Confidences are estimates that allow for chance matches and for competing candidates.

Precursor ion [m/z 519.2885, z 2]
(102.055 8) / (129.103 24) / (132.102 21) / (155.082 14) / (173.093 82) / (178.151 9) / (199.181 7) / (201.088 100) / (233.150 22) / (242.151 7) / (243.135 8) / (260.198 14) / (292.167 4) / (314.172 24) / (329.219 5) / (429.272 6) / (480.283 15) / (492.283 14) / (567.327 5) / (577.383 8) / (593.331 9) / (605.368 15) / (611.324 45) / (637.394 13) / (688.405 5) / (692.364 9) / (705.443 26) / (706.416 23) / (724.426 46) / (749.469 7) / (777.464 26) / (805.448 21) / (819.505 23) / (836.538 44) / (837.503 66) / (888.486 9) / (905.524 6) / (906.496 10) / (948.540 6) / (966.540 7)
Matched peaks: 132.102 -> y1; 260.198 -> y2; 480.283 -> y4; 611.324 -> y5; 966.540 -> y8; 201.088 -> b2; 314.172 -> b3; 173.093 -> a2; 243.135 -> internal EI; 292.167 -> internal YK; 102.055 -> immonium E
Call: AEIIMGYKI
Probability correct: 99%
Not ruled out: none
Modified residues: none
Molecular formula: C48H80N10O13S
Monoisotopic mass: 1036.5627 Da
Explained intensity: 40%
Backbone bonds with an ion: 7 of 8
Protein: Signal transducer and activator of transcription 3 (STAT3, P40763)
Protein positions: 651-659
Stretches of unproven order: G6-Y7
Another precursor seems to contribute: AEISKYLTL, charge 2, m/z 519.30; its peaks: 233.150 -> y2; 637.394 -> y5; 692.364 -> b6; 724.426 -> y6; 805.448 -> b7; 906.496 -> b8

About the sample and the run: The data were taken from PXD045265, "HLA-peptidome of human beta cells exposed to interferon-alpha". The biological source of the sample is Homo sapiens. Immunopeptidomics of the human ECN90 beta-cell line, resting or exposed to interferon-alpha, to see how the cytokine changes the HLA class I peptide repertoire. Only interferon-alpha-treated runs are present in this subset, with biological replicates split into odd and even HPLC fractions. HLA-I immunoprecipitation with W6/32 antibody, peptides eluted in 10% acetic acid, fractionated by RP-HPLC (odd/even pools), analysed on Ultimate 3000 RSLCnano with Fusion Lumos, C18 column, DDA, label-free. Experimental condition: strain: ECN90 beta-cell line; material: pancreatic beta cells; treatment: interferon-alpha; fraction: odd HPLC fractions pool. Enzyme: none (no digestion step).